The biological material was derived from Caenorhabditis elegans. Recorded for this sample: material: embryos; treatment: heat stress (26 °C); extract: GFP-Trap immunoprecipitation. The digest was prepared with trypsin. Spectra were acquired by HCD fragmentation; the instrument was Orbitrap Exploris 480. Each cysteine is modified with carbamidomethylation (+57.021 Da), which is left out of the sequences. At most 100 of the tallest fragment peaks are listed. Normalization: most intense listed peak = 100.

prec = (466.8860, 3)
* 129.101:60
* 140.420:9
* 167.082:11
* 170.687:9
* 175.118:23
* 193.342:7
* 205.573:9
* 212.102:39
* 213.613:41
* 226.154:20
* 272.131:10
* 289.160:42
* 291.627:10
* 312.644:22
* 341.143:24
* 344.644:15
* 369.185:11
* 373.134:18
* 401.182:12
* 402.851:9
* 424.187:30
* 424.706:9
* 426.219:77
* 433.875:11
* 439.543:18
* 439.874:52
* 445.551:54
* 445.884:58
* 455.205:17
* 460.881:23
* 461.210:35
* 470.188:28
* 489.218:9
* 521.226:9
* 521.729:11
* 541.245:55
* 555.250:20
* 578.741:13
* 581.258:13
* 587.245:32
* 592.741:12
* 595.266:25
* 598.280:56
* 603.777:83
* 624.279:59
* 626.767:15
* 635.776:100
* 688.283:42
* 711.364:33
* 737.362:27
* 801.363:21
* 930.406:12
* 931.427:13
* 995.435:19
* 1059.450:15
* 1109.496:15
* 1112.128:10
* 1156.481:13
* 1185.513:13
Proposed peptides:
1. KPNEEIM[Oxidation]DHNR, probability 0.99
Mods: oxidation on M7; Formula: C56H91N19O21S; Theoretical neutral mass: 1397.6358 Da; Mass error: +0.3 ppm; Matched intensity: 78%; Protein's organism: Caenorhabditis elegans; Observed mass: 1397.636 Da; Residues whose order the peaks leave open: none
Ions assigned: 175.12 = y1, 289.16 = y2, 426.22 = y3, 213.61 = y3²⁺, 541.25 = y4, 688.28 = y5, 344.64 = y5²⁺, 801.36 = y6, 401.18 = y6²⁺, 930.41 = y7, 1059.45 = y8, 587.25 = y9²⁺, 635.78 = y10²⁺, 424.19 = y10³⁺, 226.15 = b2, 598.28 = b5, 711.36 = b6, 272.13 = y2-NH3, 624.28 = y5-CH4SO, 312.64 = y5-CH4SO²⁺, 737.36 = y6-CH4SO, 369.19 = y6-CH4SO²⁺, 521.23 = y8-H2O²⁺, 1109.50 = y9-CH4SO, 555.25 = y9-CH4SO²⁺, 578.74 = y9-NH3²⁺, 603.78 = y10-CH4SO²⁺, 626.77 = y10-H2O²⁺, 581.26 = b5-NH3, 445.55 = parent-CH4SO³⁺, 460.88 = parent-H2O³⁺, 461.21 = parent-NH3³⁺, 212.10 = internal PN, 341.14 = internal PNE, 373.13 = internal NEE, 470.19 = internal PNEE, 445.88 = parent-CH4SO³⁺ M+1, 521.73 = y8-H2O²⁺ M+1